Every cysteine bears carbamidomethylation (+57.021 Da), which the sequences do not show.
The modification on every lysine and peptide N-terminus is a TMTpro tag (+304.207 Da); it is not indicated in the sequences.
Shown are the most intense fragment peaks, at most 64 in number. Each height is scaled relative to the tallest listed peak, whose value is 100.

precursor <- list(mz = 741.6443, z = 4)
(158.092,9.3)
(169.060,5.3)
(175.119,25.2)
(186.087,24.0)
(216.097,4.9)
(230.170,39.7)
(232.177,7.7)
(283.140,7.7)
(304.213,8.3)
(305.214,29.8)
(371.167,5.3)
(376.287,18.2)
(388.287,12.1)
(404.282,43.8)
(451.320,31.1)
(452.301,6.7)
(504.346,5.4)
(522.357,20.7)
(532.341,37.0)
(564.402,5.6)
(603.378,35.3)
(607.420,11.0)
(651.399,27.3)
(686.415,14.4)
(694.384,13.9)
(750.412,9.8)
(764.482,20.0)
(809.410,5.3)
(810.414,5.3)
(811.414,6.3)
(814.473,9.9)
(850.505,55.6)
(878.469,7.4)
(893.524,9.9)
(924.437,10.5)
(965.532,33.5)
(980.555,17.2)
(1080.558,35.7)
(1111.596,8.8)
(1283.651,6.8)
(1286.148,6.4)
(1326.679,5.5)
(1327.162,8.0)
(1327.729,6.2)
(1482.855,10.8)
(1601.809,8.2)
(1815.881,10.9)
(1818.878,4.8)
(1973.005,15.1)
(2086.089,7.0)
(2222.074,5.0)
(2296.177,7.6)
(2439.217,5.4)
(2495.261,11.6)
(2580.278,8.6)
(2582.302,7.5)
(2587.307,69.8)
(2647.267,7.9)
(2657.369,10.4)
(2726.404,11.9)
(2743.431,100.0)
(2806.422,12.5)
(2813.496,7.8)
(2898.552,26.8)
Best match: VQAM[Oxidation]QISEKEDDDNEKR 0.99
Mass error: -0.2 ppm
Bonds covered: 11 of 16
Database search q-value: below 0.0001
Source protein: Protein CDV3 (Cdv3, Q4VAA2)
Organism: Mus musculus
Residues the ladder does not order: S7-D11, N14-E15
Fragment assignments: 850.505 is y4; 404.282 is b1; 532.341 is b2; 1080.558 is y6; 603.378 is b3; 965.532 is y5; 305.214 is whole tag; 175.119 is y1; 376.287 is a1; 1973.005 is y11; 686.415 is b4-64; 607.420 is y2; 814.473 is b5-64; 750.412 is b4; 158.092 is y1-17; 304.213 is y2(2+); 878.469 is b5; 2086.089 is y12; 811.414 is y15(3+); 504.346 is a2

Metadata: The sample was obtained from Mus musculus. Conditions of this sample: material: chondrocytes; extract: total protein (unenriched); fraction: 09. The peptides result from digestion with trypsin. Instrument | Orbitrap Fusion Lumos.